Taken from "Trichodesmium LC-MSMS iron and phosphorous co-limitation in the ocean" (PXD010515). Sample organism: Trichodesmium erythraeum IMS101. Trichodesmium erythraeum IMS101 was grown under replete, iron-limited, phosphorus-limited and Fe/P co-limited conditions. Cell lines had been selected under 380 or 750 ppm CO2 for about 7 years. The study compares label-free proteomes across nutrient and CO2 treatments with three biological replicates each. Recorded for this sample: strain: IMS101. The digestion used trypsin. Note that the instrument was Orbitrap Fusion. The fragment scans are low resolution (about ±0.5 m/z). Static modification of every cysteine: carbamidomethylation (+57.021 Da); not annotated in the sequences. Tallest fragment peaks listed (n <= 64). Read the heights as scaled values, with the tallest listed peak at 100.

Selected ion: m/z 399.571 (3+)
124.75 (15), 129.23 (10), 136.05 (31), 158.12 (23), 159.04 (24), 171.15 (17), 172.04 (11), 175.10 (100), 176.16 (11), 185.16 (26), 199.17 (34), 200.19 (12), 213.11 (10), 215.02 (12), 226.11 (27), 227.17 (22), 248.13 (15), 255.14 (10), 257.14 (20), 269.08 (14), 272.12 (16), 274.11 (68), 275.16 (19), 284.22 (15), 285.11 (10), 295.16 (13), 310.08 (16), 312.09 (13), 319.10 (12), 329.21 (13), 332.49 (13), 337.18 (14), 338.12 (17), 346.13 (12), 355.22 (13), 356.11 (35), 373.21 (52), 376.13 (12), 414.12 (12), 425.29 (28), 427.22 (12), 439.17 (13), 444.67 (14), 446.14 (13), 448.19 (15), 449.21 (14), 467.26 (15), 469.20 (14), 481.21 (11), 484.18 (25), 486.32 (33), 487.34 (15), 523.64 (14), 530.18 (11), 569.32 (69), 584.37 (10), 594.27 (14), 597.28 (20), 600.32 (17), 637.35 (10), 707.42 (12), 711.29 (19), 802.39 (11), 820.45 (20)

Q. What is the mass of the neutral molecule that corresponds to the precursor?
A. The neutral mass is 1195.691 Da, from (m/z − 1.00728) × 3.

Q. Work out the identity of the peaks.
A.
- 175.10: y(1) +R
- 274.11: y(2) +V
- 373.21: y(3) +V
- 486.32: y(4) +L
- 600.32: y(5) +N
- 226.11: b(2) +KP
- 484.18: b(4) +EE
- 597.28: b(5) +I
- 711.29: b(6) +N
- 356.11: b(6)²⁺
- 257.14: y(2)-NH3
- 337.18: b(3)-H2O
- 338.12: b(3)-NH3
- 355.22: b(3) or y(3)-H2O
- 487.34: y(4) iso1

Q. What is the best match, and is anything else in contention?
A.
1) KPEEINLVVR, 0.99

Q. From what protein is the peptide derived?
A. Uncharacterized protein (Tery_1981, Q113U2), residues 89 to 98 (shared; other genes: 1).

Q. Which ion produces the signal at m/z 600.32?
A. m/z 600.32 is assigned as y(5), that is, the last 5 residues (NLVVR), charge 1+.